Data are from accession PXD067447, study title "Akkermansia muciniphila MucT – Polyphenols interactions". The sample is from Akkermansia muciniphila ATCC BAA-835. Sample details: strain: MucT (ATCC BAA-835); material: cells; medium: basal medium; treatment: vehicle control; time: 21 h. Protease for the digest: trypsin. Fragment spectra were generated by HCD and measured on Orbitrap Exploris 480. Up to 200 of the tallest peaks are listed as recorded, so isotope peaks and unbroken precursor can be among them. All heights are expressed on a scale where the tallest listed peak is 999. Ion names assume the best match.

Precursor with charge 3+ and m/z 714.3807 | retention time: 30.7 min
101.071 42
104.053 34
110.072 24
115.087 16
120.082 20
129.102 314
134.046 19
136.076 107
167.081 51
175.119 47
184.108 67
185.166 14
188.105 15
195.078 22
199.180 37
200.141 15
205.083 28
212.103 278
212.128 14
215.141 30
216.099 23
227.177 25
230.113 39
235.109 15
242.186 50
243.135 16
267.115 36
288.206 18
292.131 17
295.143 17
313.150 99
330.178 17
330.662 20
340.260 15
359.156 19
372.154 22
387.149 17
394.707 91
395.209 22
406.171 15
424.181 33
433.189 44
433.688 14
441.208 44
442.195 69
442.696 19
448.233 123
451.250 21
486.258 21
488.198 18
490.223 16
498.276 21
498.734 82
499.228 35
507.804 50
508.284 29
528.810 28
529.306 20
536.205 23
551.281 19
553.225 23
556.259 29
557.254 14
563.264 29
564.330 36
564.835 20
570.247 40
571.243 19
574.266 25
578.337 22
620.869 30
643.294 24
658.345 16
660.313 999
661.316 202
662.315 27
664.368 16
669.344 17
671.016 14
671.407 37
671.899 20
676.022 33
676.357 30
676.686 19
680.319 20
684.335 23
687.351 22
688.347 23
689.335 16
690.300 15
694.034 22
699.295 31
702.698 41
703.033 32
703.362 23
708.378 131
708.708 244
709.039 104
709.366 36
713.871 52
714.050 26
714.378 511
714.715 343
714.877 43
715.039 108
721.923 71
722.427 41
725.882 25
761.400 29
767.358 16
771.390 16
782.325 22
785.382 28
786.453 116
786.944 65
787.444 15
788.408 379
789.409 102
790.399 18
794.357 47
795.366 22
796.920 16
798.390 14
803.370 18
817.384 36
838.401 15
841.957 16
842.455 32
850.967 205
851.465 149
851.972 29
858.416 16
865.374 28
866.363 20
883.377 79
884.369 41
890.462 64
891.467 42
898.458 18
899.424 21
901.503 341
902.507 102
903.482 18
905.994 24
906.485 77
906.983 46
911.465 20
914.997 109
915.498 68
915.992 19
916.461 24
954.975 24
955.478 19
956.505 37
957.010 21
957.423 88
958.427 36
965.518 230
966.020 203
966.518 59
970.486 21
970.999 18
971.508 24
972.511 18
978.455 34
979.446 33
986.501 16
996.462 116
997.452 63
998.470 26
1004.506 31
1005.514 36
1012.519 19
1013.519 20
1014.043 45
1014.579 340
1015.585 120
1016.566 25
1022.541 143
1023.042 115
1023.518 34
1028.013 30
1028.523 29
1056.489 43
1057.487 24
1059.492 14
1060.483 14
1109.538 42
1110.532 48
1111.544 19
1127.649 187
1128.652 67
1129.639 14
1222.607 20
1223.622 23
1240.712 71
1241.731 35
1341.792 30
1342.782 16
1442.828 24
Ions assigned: 175.119 y(1); 448.233 y(3); 563.264 y(4); 660.313 y(5); 330.662 y(5)^2; 788.408 y(6); 394.707 y(6)^2; 901.503 y(7); 451.250 y(7)^2; 1014.579 y(8); 1127.649 y(9); 564.330 y(9)^2; 620.869 y(10)^2; 1341.792 y(11); 671.407 y(11)^2; 1442.828 y(12); 721.923 y(12)^2; 786.453 y(13)^2; 850.967 y(14)^2; 914.997 y(15)^2; 965.518 y(16)^2; 1022.541 y(17)^2; 212.103 b(2); 313.150 b(3); 441.208 b(4); 570.247 b(5); 699.295 b(6); 643.294 y(5)-NH3; 771.390 y(6)-NH3; 841.957 y(14)-H2O^2; 842.455 y(14)-NH3^2; 905.994 y(15)-H2O^2; 906.485 y(15)-NH3^2; 956.505 y(16)-H2O^2; 195.078 b(2)-NH3; 295.143 b(3)-H2O; 424.181 b(4)-NH3; 553.225 b(5)-NH3; 782.325 b(7)-H2O; 883.377 b(8)-H2O; 884.369 b(8)-NH3; 996.462 b(9)-H2O; 997.452 b(9)-NH3; 1109.538 b(10)-H2O; 1110.532 b(10)-NH3; 1223.622 b(11)-NH3; 184.108 a(2); 708.378 parent-H2O^3; 708.708 parent-NH3^3; 714.378 parent^3; 188.105 internal-NT-CO; 199.180 internal-LI-CO; 215.141 internal-TL; 216.099 internal-NT; 227.177 internal-LI; 230.113 internal-TQ; 242.186 internal-LK; 340.260 internal-LIL; 359.156 internal-TQE; 387.149 internal-QEE; 488.198 internal-TQEE; 101.071 immonium Q; 395.209 y(6)^2 isotope; 564.835 y(9)^2 isotope; 661.316 y(5) isotope; 662.315 y(5) 2nd isotope; 709.039 parent-NH3^3 isotope; 714.715 parent^3 isotope; 722.427 y(12)^2 isotope; 789.409 y(6) isotope; 851.465 y(14)^2 isotope; 851.972 y(14)^2 2nd isotope; 902.507 y(7) isotope; 906.983 y(15)-NH3^2 isotope; 915.498 y(15)^2 isotope; 915.992 y(15)^2 2nd isotope; 957.010 y(16)-H2O^2 isotope; 966.020 y(16)^2 isotope; 966.518 y(16)^2 2nd isotope; 1015.585 y(8) isotope; 1023.042 y(17)^2 isotope; 1111.544 b(10)-NH3 isotope; 1128.652 y(9) isotope
Match: PNTQEETTLILLKPDC[+71.0371]VR
Estimated confidence: favoured, 75%
Neutral mass: 2140.120 Da